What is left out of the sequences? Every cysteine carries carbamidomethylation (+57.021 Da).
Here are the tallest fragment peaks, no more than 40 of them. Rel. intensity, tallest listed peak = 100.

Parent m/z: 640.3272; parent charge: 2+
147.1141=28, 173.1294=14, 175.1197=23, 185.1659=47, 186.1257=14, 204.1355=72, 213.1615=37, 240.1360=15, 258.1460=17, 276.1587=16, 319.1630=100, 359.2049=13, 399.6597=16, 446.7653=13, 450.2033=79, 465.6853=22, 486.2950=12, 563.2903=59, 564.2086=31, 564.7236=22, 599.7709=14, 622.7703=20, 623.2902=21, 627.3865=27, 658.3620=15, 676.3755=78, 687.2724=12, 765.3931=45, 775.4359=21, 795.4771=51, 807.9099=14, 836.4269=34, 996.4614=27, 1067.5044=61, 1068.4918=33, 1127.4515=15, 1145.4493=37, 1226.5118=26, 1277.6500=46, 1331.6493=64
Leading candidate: IVACASYK(+27.99)PSR
Match probability: 90%
Modifications: formylation on K8
Calculated monoisotopic mass: 1278.6391 Da
Precursor error: +0.6 ppm
Share of listed intensity explained: 22%
From protein: Complement C5 (C5, P01031)
Position in protein: 1402-1412
Organism: Homo sapiens
Precursor neutral mass: 1278.640 Da
Peaks accounted for:
| m/z | ion |
|---|---|
| 175.1197 | y1 |
| 185.1659 | a2 |
| 213.1615 | b2 |
| 359.2049 | y3 |
| 765.3931 | y6 |
| 836.4269 | y7 |
| 996.4614 | y8 |
| 1067.5044 | y9 |

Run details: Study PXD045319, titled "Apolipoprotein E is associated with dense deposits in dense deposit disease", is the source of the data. Species of origin: Homo sapiens. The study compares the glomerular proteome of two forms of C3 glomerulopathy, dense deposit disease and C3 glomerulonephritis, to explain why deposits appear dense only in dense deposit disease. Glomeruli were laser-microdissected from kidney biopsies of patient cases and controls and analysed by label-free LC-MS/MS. Recorded for this sample: material: laser-microdissected glomeruli (FFPE kidney biopsy); clinical group: dense deposit disease. Protease for the digest: trypsin.